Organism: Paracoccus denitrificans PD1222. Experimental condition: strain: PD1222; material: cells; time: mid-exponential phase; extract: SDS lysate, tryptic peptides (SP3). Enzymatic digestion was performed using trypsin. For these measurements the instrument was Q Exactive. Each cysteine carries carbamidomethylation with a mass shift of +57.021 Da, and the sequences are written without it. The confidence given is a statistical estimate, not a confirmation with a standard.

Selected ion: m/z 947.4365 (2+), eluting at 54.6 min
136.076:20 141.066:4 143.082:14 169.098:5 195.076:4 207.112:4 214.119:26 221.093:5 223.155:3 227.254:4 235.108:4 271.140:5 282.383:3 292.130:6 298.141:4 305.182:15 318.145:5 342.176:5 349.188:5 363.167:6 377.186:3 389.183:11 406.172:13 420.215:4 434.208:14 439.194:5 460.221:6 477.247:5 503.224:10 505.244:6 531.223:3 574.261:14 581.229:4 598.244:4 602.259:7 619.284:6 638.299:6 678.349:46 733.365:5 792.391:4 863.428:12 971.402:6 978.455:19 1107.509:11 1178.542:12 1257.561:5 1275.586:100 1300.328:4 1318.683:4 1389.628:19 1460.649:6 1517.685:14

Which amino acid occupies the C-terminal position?
That is lysine (K).

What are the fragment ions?
mz,ion
305.182,y3 +GTK
678.349,y6 +PFE
792.391,y7 +N
863.428,y8 +A
978.455,y9 +D
1107.509,y10 +E
1178.542,y11 +A
1275.586,y12 +P
638.299,y12++
1389.628,y13 +N
1517.685,y15 +GA
143.082,b2 +AA
214.119,b3 +A
377.186,b4 +Y
434.208,b5 +G
505.244,b6 +A
619.284,b7 +N
1460.649,b15
1257.561,y12-H2O
602.259,b7-NH3
349.188,a4
477.247,a6
169.098,int PA
207.112,int AY-CO
221.093,int YG
235.108,int AY
292.130,int AYG
298.141,int PAE
363.167,int AAYG
406.172,int YGAN
136.076,imm(Y)

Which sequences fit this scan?
AAAYGANPAEDANPFEGTK [0.99]

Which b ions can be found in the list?
b2, b3, b4, b5, b6, b7 and b15.

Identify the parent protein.
ParB-like partition protein (Pden_5036, A1BC52), residues 264 to 282.

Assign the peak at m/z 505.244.
mz=505.244; ion=b6; description=the first 6 residues (AAAYGA), charge 1+

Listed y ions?
y3, y6, y7, y8, y9, y10, y11, y12, y13 and y15.